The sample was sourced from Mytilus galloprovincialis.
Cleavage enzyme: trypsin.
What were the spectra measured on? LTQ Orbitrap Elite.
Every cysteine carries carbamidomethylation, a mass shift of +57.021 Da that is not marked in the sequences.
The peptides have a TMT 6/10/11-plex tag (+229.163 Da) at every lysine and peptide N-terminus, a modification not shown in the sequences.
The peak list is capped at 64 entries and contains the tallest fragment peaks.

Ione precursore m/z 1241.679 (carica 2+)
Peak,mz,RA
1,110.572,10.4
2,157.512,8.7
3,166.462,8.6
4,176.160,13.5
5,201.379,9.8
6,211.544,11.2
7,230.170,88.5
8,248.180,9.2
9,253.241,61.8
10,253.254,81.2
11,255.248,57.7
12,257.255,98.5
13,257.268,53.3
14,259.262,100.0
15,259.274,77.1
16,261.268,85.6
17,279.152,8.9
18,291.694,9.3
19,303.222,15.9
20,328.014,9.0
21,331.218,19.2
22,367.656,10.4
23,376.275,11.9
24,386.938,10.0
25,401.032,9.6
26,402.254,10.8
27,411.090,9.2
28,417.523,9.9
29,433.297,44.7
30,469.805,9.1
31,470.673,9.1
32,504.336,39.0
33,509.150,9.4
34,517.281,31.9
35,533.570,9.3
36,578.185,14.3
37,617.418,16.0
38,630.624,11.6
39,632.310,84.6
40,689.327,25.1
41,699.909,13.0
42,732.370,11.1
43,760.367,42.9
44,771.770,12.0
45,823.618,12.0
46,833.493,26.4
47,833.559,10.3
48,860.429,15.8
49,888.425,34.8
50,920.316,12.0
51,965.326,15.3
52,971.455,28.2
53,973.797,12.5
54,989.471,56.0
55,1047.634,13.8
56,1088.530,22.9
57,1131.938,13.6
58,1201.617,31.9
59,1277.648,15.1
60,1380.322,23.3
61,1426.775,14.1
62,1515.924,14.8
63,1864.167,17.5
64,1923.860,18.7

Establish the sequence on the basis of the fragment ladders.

The uncharged mass of the precursor at m/z 1241.679 (2+) is 2481.343 Da.

y series, C-terminal end first, starting from the mass of water plus a proton (19.018):
y1 376.275: +357.257 = K(+229.16)
y2 433.297: +57.022 = G
y3 504.336: +71.039 = A
y4 617.418: +113.082 = L/I
y6 833.493: +216.075 = a gap that could be D + T, or E + S
Spacing between the final y ion and MH+: 1648.86 = a gap, left open

The b series is read from the N-terminus and starts from a proton (1.007):
b1 331.218: +330.211 = T with the terminal +229.16
b2 402.254: +71.036 = A
b3 517.281: +115.027 = D
b4 632.310: +115.029 = D
b5 689.327: +57.017 = G
b6 760.367: +71.040 = A
b7 888.425: +128.058 = Q
b8 989.471: +101.046 = T
b10 1201.617: +212.146 = a gap that could be L/I + V

From b 1201.617, y 833.493 and the neutral mass: 448.25 = a gap, left open

Result: TADDGAQT<gap 212.146><gap 448.25><gap 216.075>LAGK, incomplete where a mass is shown. L is written for L/I.

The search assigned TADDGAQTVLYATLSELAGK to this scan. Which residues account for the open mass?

212.146: VL, 212.152 by calculation
448.25: YATL, 448.232 by calculation
216.075: SE, 216.075 by calculation
Its calculated mass is 2481.337 Da, and the precursor gives 2481.343.

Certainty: 99%
What each peak is: y1 = 376.275, y2 = 433.297, y3 = 504.336, y4 = 617.418, y6 = 833.493, b1 = 331.218, b2 = 402.254, b3 = 517.281, b4 = 632.310, b5 = 689.327, b6 = 760.367, b7 = 888.425, b8 = 989.471, b10 = 1201.617, b8-H2O = 971.455, a1 = 303.222, a6 = 732.370, a7 = 860.429, cleaved tag = 230.170